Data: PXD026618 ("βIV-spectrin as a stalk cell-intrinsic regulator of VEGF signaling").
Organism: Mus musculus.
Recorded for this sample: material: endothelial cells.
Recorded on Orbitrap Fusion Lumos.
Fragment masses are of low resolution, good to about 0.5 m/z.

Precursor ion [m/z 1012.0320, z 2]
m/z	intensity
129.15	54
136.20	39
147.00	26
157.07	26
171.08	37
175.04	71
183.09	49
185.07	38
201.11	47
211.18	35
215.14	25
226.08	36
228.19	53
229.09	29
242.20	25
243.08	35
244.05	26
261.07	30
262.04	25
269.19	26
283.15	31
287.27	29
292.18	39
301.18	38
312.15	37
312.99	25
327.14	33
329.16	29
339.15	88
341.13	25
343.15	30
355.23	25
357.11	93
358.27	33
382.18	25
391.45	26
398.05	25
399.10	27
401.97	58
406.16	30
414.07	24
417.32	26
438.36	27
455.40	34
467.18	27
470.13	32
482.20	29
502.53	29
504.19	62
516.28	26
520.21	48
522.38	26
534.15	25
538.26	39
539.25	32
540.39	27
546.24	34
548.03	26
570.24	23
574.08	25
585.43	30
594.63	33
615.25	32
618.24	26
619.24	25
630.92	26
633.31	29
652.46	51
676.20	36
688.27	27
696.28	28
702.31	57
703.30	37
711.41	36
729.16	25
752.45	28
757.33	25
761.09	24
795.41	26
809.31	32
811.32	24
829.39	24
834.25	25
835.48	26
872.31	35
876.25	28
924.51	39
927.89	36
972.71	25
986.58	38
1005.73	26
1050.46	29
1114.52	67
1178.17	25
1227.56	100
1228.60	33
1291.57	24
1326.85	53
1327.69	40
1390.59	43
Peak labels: y1 175.04, y3 417.32, y4 504.19, y9 1050.46, y11 1291.57, y12 1390.59, b2 229.09, b3 357.11, b4 520.21, b5 633.31, y1-H2O 157.07, b3-H2O 339.15, b5-H2O 615.25, a2 201.11, a3 329.16, y13²⁺ or y6 752.45, immonium Y 136.20, b3 13C 358.27
Hits:
* EVQYIVLQNIATM(+15.99)SIER, 99%
Modified residues: oxidation on M13
Elemental formula: C88H147N23O29S
Monoisotopic mass: 2022.0456 Da
Intensity explained: 22%
Bonds covered: 9 of 16
Source protein: AP-3 complex subunit beta-1 (Ap3b1, Q9Z1T1)
Species: Mus musculus
Precursor neutral mass: 2022.049 Da
Order taken from the database: E1-V2, L7-Q8, N9-M13, I15-E16